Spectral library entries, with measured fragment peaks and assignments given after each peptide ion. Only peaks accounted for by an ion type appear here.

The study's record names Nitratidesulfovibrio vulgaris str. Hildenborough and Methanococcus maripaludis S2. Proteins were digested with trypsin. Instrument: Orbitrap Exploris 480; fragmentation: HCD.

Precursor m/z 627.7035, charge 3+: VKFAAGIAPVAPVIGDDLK
120.081	5	imm F
129.103	19	y1-18
141.102	4	internal-AP-28
147.113	6	y1
169.097	6	internal-AP
169.134	36	internal-PV-28
197.129	27	internal-PV
260.198	17	y2
268.166	17	internal-APV
310.214	4	internal-PVI
313.186	3	internal-AAGI
339.202	4	internal-GIAP
375.226	5	y3
379.732	5	b8(2+)
401.167	8	internal-IGDD
428.260	9	b9(2+)
428.744	43	y8(2+)
482.261	4	internal-PVIGD
517.314	4	b5
547.273	28	y5
562.325	9	y11(2+)
574.336	8	b6
597.290	15	internal-PVIGDD
659.400	8	b14-17(2+)
660.357	52	y6
687.418	19	b7
730.461	5	a8
758.458	48	b8
855.514	5	b9
856.480	100	y8
927.519	31	y9
954.580	17	b10
1025.619	17	b11
1123.639	14	y11
Conf.: 0.99

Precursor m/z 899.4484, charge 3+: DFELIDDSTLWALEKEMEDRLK
102.055	4	imm E
120.081	6	imm F
129.102	3	y1-18
197.129	3	internal-TL-18
215.140	7	internal-TL
235.108	83	a2
243.134	7	internal-EL
263.103	58	b2
277.118	5	internal-FE
364.152	4	a3
374.134	3	b3-18
390.203	2	internal-FEL
392.146	97	b3
416.299	9	y3
477.237	3	a4
487.221	3	b4-18
505.231	31	b4
531.327	5	y4
532.224	4	internal-MEDR
618.315	4	b5
645.842	2	y10(2+)
660.366	2	y5
681.362	3	y11(2+)
774.400	10	y12(2+)
791.412	7	y6
830.942	5	y13(2+)
881.470	7	y14(2+)
920.455	9	y7
924.984	18	y15(2+)
973.983	3	y16-17(2+)
982.496	22	y16(2+)
1031.009	10	y17-18(2+)
1040.013	100	y17(2+)
1048.546	10	y8
1087.558	8	y18-18(2+)
1096.558	89	y18(2+)
1144.088	4	y19-18(2+)
1144.579	6	y19-17(2+)
1153.093	43	y19(2+)
1177.595	10	y9
1208.610	6	y20-18(2+)
1217.615	17	y20(2+)
1290.671	11	y10
1361.711	15	y11
1547.797	10	y12
Conf.: 0.99